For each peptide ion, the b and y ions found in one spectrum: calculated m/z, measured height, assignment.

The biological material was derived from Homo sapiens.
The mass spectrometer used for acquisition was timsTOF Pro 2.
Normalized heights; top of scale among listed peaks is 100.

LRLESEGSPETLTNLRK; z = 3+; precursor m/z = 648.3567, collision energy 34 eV
316.20 16 y5++
530.34 36 y4
536.31 66 y9++
631.39 100 y5
744.47 38 y6
785.42 36 b7
845.52 53 y7
872.45 83 b8
1071.62 48 y9

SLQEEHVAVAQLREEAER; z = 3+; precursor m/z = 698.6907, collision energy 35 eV
304.16 26 y2
329.18 27 b3
375.20 39 y3
395.20 73 y6++
515.77 63 y8++
551.29 10 y9++
587.27 54 b5
600.82 53 y10++
636.34 100 y11++
685.87 68 y12++
724.33 65 b6
754.40 100 y13++
818.92 49 y14++
823.39 22 b7
860.44 12 b15++
883.45 23 y15++
947.47 83 y16++
1064.54 55 b10
1101.56 23 y9

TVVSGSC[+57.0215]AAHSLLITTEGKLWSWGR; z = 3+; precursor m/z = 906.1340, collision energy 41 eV
300.19 13 b3
387.22 100 b4
418.22 40 y3
466.76 53 y7++
485.72 16 b10++
495.27 76 y8++
505.25 73 y4
531.28 52 b6
585.78 92 b12++
642.32 83 b13++
691.31 31 b7
691.33 57 y5
717.38 27 y12++
762.35 32 b8
773.92 81 y13++
804.42 41 y6
892.95 45 b18++
932.51 68 y7
942.51 17 y16++
978.03 16 y17++
989.53 28 y8
1013.54 85 b20++
1013.55 61 y18++
1057.47 41 b11
1093.56 29 y19++
1118.57 56 y9
1137.08 43 y20++
1165.59 36 y21++
1170.56 15 b12
1209.11 81 y22++
1219.62 13 y10
1258.64 51 y23++
1283.64 28 b13
1320.67 71 y11
1396.73 32 b14
1433.75 31 y12
1659.92 61 y14

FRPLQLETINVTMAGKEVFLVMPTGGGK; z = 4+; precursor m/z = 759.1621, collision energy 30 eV
318.18 61 y4
324.16 59 y7++
378.23 70 b6++
419.22 25 y5
442.75 50 b7++
493.28 34 b8++
503.77 37 y10++
514.31 56 b4
516.28 44 y6
549.82 26 b9++
553.31 36 y11++
606.84 42 b10++
642.37 12 b5
647.32 96 y7
656.37 44 b11++
706.90 21 b12++
745.91 40 y15++
746.39 96 y8
755.46 69 b6
807.94 80 b14++
811.43 39 y16++
859.47 25 y9
861.95 29 y17++
884.50 27 b7
900.50 26 b16++
911.48 69 y18++
965.02 10 b17++
968.51 78 y19++
985.55 50 b8
1006.54 12 y10
1014.55 82 b18++
1025.05 10 y20++
1088.09 88 b19++
1098.63 27 b9
1105.61 25 y11
1140.09 100 y22++
1144.63 49 b20++
1194.16 52 b21++
1196.63 35 y23++
1212.67 10 b10
1234.65 11 y12
1311.74 20 b11
1412.79 11 b12

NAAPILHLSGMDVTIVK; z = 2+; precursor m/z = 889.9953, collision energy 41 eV
246.18 15 y2
257.12 24 b3
354.18 27 b4
359.27 22 y3
460.31 39 y4
467.26 100 b5
559.38 86 y5
580.35 44 b6
674.41 40 y6
717.40 43 b7
805.45 14 y7
830.49 11 b8
862.47 15 y8
917.52 10 b9
949.50 11 y9
1062.59 27 y10
1199.65 43 y11
1220.61 38 b12
1312.73 26 y12
1319.68 56 b13
1420.73 23 b14
1425.81 41 y13
1522.87 33 y14
1533.81 38 b15
1593.90 25 y15
1632.88 12 b16

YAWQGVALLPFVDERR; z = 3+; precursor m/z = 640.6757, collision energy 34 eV
421.19 11 b3
459.74 53 y7++
460.26 29 y3
549.25 69 b4
575.29 14 y4
608.35 74 y10++
686.39 34 y12++
750.42 28 y13++
843.46 100 y14++
918.48 43 y7
1215.68 12 y10